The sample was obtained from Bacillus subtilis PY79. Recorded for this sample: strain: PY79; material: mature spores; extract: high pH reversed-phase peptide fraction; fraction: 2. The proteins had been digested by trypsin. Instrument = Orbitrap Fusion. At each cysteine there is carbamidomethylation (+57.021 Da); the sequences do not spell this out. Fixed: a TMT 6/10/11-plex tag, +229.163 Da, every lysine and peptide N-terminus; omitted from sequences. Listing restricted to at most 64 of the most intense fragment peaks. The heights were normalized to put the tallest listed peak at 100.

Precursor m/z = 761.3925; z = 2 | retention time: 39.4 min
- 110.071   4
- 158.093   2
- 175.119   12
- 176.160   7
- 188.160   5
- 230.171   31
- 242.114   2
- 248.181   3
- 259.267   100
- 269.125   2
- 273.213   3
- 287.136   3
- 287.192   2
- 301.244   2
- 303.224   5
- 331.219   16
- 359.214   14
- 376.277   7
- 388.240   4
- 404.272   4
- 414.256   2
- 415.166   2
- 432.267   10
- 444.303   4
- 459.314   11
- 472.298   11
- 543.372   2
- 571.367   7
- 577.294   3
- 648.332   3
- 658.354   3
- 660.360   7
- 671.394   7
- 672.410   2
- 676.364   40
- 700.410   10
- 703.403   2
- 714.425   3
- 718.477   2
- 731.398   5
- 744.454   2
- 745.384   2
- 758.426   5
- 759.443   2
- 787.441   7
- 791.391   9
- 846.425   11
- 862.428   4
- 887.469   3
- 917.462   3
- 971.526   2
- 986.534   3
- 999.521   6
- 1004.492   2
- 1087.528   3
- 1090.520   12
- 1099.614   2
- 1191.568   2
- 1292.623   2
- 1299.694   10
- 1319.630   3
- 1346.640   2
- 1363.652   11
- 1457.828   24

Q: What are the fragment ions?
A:
y1	175.119
y6	676.364
y7	791.391
y8	862.428
y10	1090.520
y11	1191.568
b1	331.219
b2	432.267
b4	660.360
b5	731.398
b6	846.425
b7	917.462
b8	1004.492
y1-17	158.093
y2-17	287.136
y6-18	658.354
b2-18	414.256
b9-18	1087.528
a1	303.224
a2	404.272
a5	703.403
int. PMAN[Deamidated]	415.166
intact tag	230.171

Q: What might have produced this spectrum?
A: TTPMAN[Deamidated]ASTIER (prob. 0.99)

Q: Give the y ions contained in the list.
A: y1, y6, y7, y8, y10 and y11.

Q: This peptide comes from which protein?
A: Large ribosomal subunit protein uL13 (rplM, P70974), residues 3 to 14.

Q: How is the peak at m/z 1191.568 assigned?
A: m/z 1191.568 is due to y11, that is, the last 11 residues (TPMANASTIER), charge 1+.

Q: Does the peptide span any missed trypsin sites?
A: The peptide contains none.